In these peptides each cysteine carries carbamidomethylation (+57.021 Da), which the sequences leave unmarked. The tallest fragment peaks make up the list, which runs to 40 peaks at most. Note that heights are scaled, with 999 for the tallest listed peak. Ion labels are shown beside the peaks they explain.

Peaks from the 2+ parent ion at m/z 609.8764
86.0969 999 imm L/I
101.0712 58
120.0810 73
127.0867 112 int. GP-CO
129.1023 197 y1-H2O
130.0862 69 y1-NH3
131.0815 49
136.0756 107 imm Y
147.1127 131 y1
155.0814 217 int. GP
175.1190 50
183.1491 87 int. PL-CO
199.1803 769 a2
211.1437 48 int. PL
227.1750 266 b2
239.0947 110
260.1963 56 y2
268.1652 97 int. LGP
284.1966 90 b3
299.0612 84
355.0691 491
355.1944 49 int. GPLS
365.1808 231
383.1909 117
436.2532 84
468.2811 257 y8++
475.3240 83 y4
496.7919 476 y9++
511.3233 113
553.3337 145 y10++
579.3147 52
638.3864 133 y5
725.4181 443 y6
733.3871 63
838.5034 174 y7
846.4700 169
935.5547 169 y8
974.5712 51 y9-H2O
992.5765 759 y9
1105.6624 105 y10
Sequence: ILGPLSYSKIK 99%
Modifications: none
Formula: C58H99N13O15
Source protein: Lumican (LUM, P51884)
Residues: 297-307
Taxon: Homo sapiens
Precursor neutral mass: 1217.738 Da

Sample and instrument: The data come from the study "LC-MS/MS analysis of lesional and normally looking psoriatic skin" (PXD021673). Taxonomy: Homo sapiens. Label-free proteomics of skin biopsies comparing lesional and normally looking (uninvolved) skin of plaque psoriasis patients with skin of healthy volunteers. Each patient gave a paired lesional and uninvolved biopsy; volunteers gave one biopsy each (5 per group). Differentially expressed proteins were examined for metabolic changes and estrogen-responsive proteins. Punch biopsies homogenised in liquid nitrogen, SDC lysis with TCEP/chloroacetamide, trypsin digestion, SDB-RPS StageTip cleanup; nano-LC on C18 column (55 min gradient), Q Exactive Plus DDA with HCD, label-free MaxQuant quantification. Sample details: material: healthy skin; clinical group: healthy volunteer. Digestion: trypsin. Fragmentation: HCD.